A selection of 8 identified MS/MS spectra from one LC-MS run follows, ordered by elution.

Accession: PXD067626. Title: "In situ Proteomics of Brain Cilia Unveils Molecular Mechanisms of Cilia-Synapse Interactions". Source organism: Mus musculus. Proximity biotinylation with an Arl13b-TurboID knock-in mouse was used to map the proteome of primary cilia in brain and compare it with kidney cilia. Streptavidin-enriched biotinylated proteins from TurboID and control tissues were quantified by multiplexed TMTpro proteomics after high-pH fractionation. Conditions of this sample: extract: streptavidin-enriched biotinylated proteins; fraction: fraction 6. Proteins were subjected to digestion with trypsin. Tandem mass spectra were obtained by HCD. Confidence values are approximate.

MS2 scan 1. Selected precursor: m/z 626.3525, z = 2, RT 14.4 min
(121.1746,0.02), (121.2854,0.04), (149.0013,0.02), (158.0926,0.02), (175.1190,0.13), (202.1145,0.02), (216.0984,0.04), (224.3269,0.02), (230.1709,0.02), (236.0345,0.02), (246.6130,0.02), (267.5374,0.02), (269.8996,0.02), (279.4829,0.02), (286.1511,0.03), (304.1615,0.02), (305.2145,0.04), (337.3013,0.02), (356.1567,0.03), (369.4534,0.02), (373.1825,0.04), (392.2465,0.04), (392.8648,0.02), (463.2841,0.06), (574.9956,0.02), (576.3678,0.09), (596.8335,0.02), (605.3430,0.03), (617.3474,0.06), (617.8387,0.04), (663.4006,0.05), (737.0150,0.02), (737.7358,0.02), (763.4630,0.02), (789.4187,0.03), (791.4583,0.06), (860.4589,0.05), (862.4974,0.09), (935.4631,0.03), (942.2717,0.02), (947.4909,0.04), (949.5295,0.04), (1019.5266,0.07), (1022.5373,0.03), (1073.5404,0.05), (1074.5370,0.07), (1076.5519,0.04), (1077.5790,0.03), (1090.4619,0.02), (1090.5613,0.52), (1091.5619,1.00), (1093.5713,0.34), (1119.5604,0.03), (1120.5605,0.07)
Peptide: [TMTpro]-SALSQASQR
Confidence: firm, 99%
Assignments: 158.0926 [y1-NH3] | 175.1190 [y1] | 286.1511 [y2-NH3] | 305.2145 [whole tag] | 373.1825 [y3-NH3] | 392.2465 [b1] | 463.2841 [b2] | 576.3678 [b3] | 617.3474 [p-H2O^2] | 617.8387 [p-NH3^2] | 663.4006 [b4] | 763.4630 [a5] | 789.4187 [y7] | 791.4583 [b5] | 860.4589 [y8] | 862.4974 [b6] | 949.5295 [b7] | 1077.5790 [b8]

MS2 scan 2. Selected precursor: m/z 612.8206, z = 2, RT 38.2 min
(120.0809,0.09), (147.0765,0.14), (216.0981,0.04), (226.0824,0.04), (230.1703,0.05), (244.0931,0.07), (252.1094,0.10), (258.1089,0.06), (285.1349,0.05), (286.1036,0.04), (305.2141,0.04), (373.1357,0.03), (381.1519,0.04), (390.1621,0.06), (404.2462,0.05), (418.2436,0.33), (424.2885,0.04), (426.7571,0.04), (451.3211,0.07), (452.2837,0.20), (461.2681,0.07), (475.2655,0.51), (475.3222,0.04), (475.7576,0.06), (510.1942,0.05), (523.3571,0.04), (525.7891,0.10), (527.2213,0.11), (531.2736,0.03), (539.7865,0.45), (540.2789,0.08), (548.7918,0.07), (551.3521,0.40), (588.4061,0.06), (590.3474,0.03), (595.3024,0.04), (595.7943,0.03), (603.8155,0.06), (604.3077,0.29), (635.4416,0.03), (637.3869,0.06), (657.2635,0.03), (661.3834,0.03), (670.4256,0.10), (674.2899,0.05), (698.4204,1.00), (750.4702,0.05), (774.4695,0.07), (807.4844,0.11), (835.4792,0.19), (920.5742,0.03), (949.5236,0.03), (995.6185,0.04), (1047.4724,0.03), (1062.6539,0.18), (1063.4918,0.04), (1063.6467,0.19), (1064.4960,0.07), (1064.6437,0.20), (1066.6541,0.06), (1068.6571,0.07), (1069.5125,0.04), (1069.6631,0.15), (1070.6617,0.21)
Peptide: [TMTpro]-FVFHNEQ
Confidence: firm, 99%
Assignments: 120.0809 [imm(F)] | 147.0765 [y1] | 216.0981 [int. NE-CO] | 226.0824 [int. NE-H2O] | 244.0931 [int. NE] | 252.1094 [int. HN] | 258.1089 [y2-H2O] | 285.1349 [int. FH] | 305.2141 [whole tag] | 373.1357 [y3-NH3] | 381.1519 [int. HNE] | 390.1621 [y3] | 418.2436 [b4^2] | 424.2885 [a1] | 452.2837 [b1] | 475.2655 [b5^2] | 510.1942 [y4-NH3] | 523.3571 [a2] | 527.2213 [y4] | 531.2736 [b6-NH3^2] | 539.7865 [b6^2] | 551.3521 [b2] | 603.8155 [p-H2O^2] | 604.3077 [p-NH3^2] | 657.2635 [y5-NH3] | 670.4256 [a3] | 674.2899 [y5] | 698.4204 [b3] | 807.4844 [a4] | 835.4792 [b4] | 949.5236 [b5]

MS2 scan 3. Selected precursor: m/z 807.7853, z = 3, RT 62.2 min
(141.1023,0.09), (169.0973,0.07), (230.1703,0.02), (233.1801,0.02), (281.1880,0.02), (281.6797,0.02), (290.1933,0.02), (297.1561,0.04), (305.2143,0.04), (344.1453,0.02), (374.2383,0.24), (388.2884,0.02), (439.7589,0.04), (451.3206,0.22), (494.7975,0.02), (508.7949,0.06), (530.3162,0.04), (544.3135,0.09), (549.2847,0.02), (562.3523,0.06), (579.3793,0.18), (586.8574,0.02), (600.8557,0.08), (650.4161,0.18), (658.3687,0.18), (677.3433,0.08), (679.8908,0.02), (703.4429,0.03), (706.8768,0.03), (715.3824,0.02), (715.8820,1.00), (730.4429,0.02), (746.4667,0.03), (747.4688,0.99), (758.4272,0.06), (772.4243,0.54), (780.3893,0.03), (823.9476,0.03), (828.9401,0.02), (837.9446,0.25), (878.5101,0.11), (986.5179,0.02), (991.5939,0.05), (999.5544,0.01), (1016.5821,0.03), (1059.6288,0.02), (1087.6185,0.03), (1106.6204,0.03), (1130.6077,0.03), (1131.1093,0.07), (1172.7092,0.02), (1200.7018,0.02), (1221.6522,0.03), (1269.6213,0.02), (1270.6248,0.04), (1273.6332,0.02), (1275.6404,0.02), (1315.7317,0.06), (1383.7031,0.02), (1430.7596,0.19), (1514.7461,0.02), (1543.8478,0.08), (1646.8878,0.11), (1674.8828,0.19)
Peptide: [TMTpro]-RLEQGQAIDDLMPAQK[TMTpro]
Confidence: firm, 99%
Assignments: 141.1023 [int. PA-CO] | 169.0973 [int. PA] | 281.6797 [y2-NH3^2] | 290.1933 [y2^2] | 297.1561 [int. PAQ] | 305.2143 [whole tag] | 344.1453 [int. IDD] | 374.2383 [y4^2] | 439.7589 [y5^2] | 451.3206 [y1] | 508.7949 [b6^2] | 544.3135 [b7^2] | 562.3523 [y2-NH3] | 579.3793 [y2] | 600.8557 [b8^2] | 650.4161 [y3] | 658.3687 [b9^2] | 703.4429 [b3] | 706.8768 [b10-H2O^2] | 715.8820 [b10^2] | 730.4429 [y4-NH3] | 747.4688 [y4] | 772.4243 [b11^2] | 828.9401 [b12-H2O^2] | 837.9446 [b12^2] | 878.5101 [y5] | 991.5939 [y6] | 999.5544 [b6-NH3] | 1016.5821 [b6] | 1059.6288 [a7] | 1087.6185 [b7] | 1106.6204 [y7] | 1172.7092 [a8] | 1200.7018 [b8] | 1221.6522 [y8] | 1315.7317 [b9] | 1430.7596 [b10] | 1543.8478 [b11] | 1646.8878 [a12] | 1674.8828 [b12]

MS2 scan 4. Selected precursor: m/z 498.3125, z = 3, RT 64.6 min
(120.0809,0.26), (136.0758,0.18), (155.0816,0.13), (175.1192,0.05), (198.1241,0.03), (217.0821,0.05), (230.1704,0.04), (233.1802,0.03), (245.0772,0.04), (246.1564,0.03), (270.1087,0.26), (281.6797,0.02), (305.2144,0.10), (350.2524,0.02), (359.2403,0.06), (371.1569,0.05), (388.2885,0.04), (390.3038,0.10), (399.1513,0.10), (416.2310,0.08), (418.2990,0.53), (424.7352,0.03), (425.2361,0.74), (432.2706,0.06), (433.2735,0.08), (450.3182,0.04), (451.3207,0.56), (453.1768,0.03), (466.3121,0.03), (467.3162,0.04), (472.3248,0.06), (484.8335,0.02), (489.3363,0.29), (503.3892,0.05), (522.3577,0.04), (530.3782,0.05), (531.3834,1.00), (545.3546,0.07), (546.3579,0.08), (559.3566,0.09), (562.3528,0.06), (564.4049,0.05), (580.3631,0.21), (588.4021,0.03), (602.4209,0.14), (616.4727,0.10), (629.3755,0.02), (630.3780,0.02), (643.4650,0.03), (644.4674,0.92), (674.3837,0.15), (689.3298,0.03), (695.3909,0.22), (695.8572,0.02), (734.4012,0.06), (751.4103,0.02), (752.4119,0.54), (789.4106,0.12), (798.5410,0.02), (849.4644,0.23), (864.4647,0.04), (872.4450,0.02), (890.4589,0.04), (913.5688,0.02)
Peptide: [TMTpro]-LLLPGDEK[TMTpro]
Confidence: firm, 99%
Assignments: 155.0816 [int. PG] | 217.0821 [int. DE-CO] | 245.0772 [int. DE] | 270.1087 [int. PGD] | 281.6797 [y2-H2O^2] | 305.2144 [whole tag] | 390.3038 [a1] | 399.1513 [int. PGDE] | 416.2310 [y5-H2O^2] | 418.2990 [b1] | 425.2361 [y5^2] | 451.3207 [y1] | 503.3892 [a2] | 531.3834 [b2] | 562.3528 [y2-H2O] | 580.3631 [y2] | 616.4727 [a3] | 644.4674 [b3] | 695.3909 [y3] | 734.4012 [y4-H2O] | 752.4119 [y4] | 798.5410 [b5] | 849.4644 [y5] | 913.5688 [b6]

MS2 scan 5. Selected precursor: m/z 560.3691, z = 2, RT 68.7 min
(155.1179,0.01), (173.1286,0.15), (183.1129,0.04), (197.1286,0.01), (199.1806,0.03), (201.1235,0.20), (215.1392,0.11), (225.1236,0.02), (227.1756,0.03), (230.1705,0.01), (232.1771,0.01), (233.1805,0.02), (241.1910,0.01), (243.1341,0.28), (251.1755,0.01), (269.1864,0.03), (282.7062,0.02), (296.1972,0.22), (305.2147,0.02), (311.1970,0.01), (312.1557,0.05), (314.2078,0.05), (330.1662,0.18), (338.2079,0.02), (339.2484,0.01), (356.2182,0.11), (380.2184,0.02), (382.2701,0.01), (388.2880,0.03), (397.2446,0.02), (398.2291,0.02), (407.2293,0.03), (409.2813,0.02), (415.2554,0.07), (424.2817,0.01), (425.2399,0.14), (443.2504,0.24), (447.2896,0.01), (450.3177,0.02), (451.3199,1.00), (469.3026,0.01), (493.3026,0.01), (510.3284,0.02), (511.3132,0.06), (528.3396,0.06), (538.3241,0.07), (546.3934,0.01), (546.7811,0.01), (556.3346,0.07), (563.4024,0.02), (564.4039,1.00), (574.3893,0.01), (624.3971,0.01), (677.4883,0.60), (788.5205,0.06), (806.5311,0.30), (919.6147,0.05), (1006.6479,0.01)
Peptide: LSLELLK[TMTpro]
Confidence: firm, 99%
Assignments: 173.1286 [a2] | 183.1129 [b2-H2O] | 199.1806 [int. LL-CO] | 201.1235 [b2] | 215.1392 [int. LE-CO] | 225.1236 [int. LE-H2O] | 227.1756 [int. LL] | 243.1341 [int. LE] | 296.1972 [b3-H2O] | 305.2147 [whole tag] | 312.1557 [int. SLE-H2O] | 314.2078 [b3] | 330.1662 [int. SLE] | 338.2079 [int. LEL-H2O] | 356.2182 [int. LEL] | 415.2554 [a4] | 425.2399 [b4-H2O] | 443.2504 [b4] | 451.3199 [y1] | 469.3026 [int. LELL] | 528.3396 [a5] | 538.3241 [b5-H2O] | 546.3934 [y2-H2O] | 556.3346 [b5] | 564.4039 [y2] | 677.4883 [y3] | 788.5205 [y4-H2O] | 806.5311 [y4] | 919.6147 [y5] | 1006.6479 [y6]

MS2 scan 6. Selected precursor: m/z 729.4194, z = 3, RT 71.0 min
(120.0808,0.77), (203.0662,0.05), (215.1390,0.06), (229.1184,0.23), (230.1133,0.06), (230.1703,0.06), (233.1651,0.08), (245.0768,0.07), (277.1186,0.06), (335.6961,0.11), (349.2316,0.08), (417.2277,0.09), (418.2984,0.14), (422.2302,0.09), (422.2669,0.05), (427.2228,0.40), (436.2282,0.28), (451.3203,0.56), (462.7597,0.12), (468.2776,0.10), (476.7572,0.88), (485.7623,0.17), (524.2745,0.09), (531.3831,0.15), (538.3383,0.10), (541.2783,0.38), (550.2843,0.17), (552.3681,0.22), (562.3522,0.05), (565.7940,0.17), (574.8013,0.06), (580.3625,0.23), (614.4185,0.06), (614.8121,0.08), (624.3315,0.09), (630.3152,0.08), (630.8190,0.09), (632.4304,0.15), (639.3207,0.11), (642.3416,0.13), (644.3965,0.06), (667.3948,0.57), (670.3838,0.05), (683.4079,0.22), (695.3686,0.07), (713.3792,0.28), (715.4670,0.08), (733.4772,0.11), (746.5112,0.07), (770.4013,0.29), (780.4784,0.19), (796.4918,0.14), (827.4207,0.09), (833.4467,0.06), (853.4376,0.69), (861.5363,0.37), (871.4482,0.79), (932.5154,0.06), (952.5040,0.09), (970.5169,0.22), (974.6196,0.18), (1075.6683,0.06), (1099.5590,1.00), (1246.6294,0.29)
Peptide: [TMTpro]-ILTTQLTSDELSEK[TMTpro]
Confidence: firm, 99%
Assignments: 418.2984 [b1] | 451.3203 [y1] | 531.3831 [b2] | 562.3522 [y2-H2O] | 580.3625 [y2] | 614.4185 [b3-H2O] | 632.4304 [b3] | 667.3948 [y3] | 715.4670 [b4-H2O] | 733.4772 [b4] | 780.4784 [y4] | 861.5363 [b5] | 974.6196 [b6] | 1075.6683 [b7]

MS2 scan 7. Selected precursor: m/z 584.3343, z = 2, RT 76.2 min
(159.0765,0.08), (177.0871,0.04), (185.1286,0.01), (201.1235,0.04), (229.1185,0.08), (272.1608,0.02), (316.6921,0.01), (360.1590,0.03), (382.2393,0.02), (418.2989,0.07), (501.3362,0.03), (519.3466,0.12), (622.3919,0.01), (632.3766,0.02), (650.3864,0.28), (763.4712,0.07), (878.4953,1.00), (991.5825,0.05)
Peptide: [TMTpro]-LTMLDIAS
Confidence: firm, 99%
Assignments: 159.0765 [y2-H2O] | 177.0871 [y2] | 185.1286 [int. IA] | 201.1235 [int. LD-CO] | 229.1185 [int. LD] | 272.1608 [y3-H2O] | 360.1590 [int. MLD] | 418.2989 [b1] | 501.3362 [b2-H2O] | 519.3466 [b2] | 622.3919 [a3] | 632.3766 [b3-H2O] | 650.3864 [b3] | 763.4712 [b4] | 878.4953 [b5] | 991.5825 [b6]

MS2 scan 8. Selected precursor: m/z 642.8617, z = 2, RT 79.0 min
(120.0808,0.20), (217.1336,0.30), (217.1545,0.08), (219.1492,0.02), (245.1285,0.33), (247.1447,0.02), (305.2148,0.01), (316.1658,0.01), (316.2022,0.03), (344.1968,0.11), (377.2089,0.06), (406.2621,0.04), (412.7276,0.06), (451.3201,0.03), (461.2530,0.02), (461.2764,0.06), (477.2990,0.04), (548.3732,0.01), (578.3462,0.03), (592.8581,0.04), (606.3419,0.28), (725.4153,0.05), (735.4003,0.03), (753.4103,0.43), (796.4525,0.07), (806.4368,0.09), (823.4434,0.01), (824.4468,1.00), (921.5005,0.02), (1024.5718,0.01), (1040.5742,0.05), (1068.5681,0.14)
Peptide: [TMTpro]-TAEFAPFVV
Confidence: firm, 99%
Assignments: 120.0808 [imm(F)] | 217.1336 [int. PF-CO] | 217.1545 [y2] | 219.1492 [int. FV-CO] | 245.1285 [int. PF] | 247.1447 [int. FV] | 305.2148 [whole tag] | 316.1658 [int. FAP] | 344.1968 [int. PFV] | 406.2621 [b1] | 461.2764 [y4] | 477.2990 [b2] | 578.3462 [a3] | 606.3419 [b3] | 725.4153 [a4] | 735.4003 [b4-H2O] | 753.4103 [b4] | 796.4525 [a5] | 806.4368 [b5-H2O] | 824.4468 [b5] | 921.5005 [b6] | 1040.5742 [a7] | 1068.5681 [b7]